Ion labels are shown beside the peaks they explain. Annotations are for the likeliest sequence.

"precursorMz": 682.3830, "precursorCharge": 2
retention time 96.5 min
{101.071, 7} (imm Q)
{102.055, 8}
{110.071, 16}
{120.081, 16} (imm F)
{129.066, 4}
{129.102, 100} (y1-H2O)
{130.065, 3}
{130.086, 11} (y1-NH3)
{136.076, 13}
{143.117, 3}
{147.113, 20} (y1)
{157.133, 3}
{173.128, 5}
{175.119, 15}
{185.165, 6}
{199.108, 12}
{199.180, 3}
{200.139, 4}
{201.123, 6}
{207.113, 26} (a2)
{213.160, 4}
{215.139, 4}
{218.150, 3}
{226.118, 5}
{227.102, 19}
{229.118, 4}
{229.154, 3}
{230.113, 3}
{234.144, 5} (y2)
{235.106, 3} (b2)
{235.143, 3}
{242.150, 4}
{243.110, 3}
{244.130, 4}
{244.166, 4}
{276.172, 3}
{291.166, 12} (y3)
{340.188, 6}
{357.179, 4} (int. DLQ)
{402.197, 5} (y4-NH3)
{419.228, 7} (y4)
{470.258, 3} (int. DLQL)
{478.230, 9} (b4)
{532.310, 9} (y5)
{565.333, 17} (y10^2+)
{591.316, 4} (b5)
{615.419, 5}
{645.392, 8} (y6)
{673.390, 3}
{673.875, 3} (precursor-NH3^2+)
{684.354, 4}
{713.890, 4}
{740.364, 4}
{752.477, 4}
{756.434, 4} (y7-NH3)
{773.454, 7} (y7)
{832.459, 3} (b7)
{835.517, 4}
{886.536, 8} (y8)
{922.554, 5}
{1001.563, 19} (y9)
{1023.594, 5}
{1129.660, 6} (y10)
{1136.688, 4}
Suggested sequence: SFKDLQLLQGSK (0.99)
Mods: none
Protein match: Fanconi anemia group I protein (FANCI, Q9NVI1)
Protein's organism: Homo sapiens
Precursor neutral mass: 1362.751 Da
Order not fixed by the main ion series: S1-F2

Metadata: The sample was obtained from Homo sapiens. Sample conditions: strain: primary erythroid progenitor (CFU-E) cells; material: whole cell lysate; clinical group: healthy donor; treatment: unstimulated, growth factor deprived; method: label-free LC-MS/MS, Q Exactive. Proteins were proteolysed with trypsin. MS/MS fragmentation: HCD.